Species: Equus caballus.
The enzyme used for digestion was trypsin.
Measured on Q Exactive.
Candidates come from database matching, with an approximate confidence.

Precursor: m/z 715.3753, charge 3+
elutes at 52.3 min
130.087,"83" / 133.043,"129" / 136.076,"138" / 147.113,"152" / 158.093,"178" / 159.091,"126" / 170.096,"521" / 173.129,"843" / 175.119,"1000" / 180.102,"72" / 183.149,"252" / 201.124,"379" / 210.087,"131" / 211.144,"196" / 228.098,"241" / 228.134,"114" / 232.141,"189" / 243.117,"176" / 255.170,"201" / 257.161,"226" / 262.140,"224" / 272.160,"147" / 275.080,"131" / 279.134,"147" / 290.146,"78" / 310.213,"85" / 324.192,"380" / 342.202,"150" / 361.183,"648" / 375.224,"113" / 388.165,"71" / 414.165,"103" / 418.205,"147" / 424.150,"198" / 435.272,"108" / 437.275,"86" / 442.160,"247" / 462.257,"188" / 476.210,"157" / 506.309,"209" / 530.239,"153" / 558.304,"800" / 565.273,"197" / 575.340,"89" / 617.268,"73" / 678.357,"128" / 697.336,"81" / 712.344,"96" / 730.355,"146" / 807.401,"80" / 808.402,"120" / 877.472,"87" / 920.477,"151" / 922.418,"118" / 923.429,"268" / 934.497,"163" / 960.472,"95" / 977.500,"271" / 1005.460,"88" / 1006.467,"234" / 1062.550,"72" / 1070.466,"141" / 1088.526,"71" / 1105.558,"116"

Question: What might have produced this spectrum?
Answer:
* TVAAC(cam)NLPIVQGPC(cam)R(cit)AFIR (0.90)

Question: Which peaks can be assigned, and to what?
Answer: 175.119 = y(1), 173.129 = a(2), 201.124 = b(2), 977.500 = y(8), 506.309 = y(4), 158.093 = y(1)-NH3, 920.477 = y(7), 272.160 = b(3), 730.355 = b(7), 133.043 = immonium C(cam), 1105.558 = y(9), 435.272 = y(3), 712.344 = b(7)-H2O, 960.472 = y(8)-NH3, 310.213 = PIV internal, 617.268 = b(6), 388.165 = C(cam)NL internal, 1088.526 = y(9)-NH3

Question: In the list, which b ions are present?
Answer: b2, b3, b6 and b7.

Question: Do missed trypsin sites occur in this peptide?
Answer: No.